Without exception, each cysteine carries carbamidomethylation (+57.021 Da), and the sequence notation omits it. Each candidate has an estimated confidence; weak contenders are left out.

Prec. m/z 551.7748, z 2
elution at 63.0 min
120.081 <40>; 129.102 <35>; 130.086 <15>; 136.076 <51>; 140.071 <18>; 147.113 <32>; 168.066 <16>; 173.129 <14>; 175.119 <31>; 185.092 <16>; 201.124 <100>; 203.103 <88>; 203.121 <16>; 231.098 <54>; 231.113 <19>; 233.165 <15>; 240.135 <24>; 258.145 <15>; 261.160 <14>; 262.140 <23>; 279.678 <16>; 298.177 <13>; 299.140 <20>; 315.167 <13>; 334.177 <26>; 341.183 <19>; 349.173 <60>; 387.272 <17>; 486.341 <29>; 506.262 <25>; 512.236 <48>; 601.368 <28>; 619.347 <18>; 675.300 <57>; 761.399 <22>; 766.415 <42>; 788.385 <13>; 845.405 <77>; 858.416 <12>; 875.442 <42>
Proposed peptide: GSIGIYYSDK (0.99)
PTMs: none
Molecular formula: C50H75N11O17
Error: +0.7 ppm
Source protein: Autotransporter beta-domain protein (HMPREF0397_0488, D5RBA3)
Location: 1131-1140
Precursor neutral mass: 1101.535 Da
Labelled peaks: y(1) 147.113 | y(2) 262.140 | y(3) 349.173 | y(4) 512.236 | y(5) 675.300 | y(6) 788.385 | y(7) 845.405 | b(3) 258.145 | b(4) 315.167 | y(1)-H2O 129.102 | y(1)-NH3 130.086 | b(3)-H2O 240.135 | int GIY 334.177 | Imm-Y 136.076
Likely also present: DINCDVIVR (2+, m/z 552.28): y(1) 175.119 | y(3) 387.272 | y(4) 486.341 | y(5) 601.368 | y(6) 761.399 | y(7) 875.442

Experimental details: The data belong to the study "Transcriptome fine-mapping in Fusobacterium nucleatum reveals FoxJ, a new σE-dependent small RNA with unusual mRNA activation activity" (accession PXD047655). Organism(s): Fusobacterium nucleatum subsp. nucleatum ATCC 23726. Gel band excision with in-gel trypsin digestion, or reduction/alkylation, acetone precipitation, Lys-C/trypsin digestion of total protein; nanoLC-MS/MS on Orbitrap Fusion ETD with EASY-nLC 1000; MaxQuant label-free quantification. Sample conditions: strain: ATCC 23726; material: cells; genome: NZ_CP028109.1. Peptides were produced with trypsin as the protease. The measurements used Orbitrap Fusion as the mass spectrometer and HCD for fragmentation.